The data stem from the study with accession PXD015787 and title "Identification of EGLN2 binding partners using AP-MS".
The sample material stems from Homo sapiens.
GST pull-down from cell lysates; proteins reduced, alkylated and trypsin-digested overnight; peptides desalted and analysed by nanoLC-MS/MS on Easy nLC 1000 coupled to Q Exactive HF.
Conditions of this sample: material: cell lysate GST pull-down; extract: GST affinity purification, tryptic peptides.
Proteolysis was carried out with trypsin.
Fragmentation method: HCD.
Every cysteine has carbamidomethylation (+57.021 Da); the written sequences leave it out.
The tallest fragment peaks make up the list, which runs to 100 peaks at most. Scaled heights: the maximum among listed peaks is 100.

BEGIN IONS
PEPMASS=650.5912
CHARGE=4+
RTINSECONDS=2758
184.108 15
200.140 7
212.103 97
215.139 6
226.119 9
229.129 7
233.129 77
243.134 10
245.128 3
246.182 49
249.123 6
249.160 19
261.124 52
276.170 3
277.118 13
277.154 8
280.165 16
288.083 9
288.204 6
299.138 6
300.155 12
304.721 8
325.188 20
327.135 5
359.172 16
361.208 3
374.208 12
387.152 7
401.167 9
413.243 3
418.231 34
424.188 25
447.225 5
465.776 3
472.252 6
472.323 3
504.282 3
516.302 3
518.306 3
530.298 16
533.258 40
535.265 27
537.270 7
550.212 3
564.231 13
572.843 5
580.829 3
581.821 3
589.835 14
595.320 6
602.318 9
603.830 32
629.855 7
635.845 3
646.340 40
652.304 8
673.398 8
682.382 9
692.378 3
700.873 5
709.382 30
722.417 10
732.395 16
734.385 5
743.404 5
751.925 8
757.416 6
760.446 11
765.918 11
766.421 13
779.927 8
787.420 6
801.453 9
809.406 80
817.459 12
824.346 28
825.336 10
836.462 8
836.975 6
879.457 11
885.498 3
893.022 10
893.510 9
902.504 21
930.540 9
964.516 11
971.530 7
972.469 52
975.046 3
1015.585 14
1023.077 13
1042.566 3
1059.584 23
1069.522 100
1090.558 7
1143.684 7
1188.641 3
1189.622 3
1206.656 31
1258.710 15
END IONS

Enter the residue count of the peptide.
A total of 22 residues.

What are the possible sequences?
NKKFELGLEFPNLPYYIDGDVK, 0.99

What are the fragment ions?
246.182: y2 +VK
361.208: y3 +D
418.231: y4 +G
533.258: y5 +D
646.340: y6 +I
809.406: y7 +Y
972.469: y8 +Y
1069.522: y9 +P
535.265: y9 2+
518.306: b4
817.459: b7 +ELG
930.540: b8 +L
465.776: b8 2+
1059.584: b9 +E
530.298: b9 2+
1206.656: b10 +F
603.830: b10 2+
709.382: b12 2+ +PN
765.918: b13 2+ +L
226.119: b2-NH3
743.404: b6-NH3
1042.566: b9-NH3
1188.641: b10-H2O
1189.622: b10-NH3
595.320: b10-NH3 2+
700.873: b12-NH3 2+
757.416: b13-NH3 2+
184.108: internal-PN-CO
212.103: internal-PN
215.139: internal-EL-CO
233.129: internal-PY-CO
243.134: internal-EL
245.128: internal-FP
249.123: internal-FE-CO
249.160: internal-YI-CO
261.124: internal-PY
276.170: internal-KF
277.118: internal-FE
277.154: internal-YI
288.083: internal-DGD
299.138: internal-YY-CO
300.155: internal-ELG
325.188: internal-PNL
327.135: internal-YY
359.172: internal-FPN
374.208: internal-LPY
387.152: internal-DGDV
401.167: internal-IDGD
413.243: internal-ELGL
424.188: internal-PYY
447.225: internal-FELG
537.270: internal-LPYY
766.421: b13 2+ M+1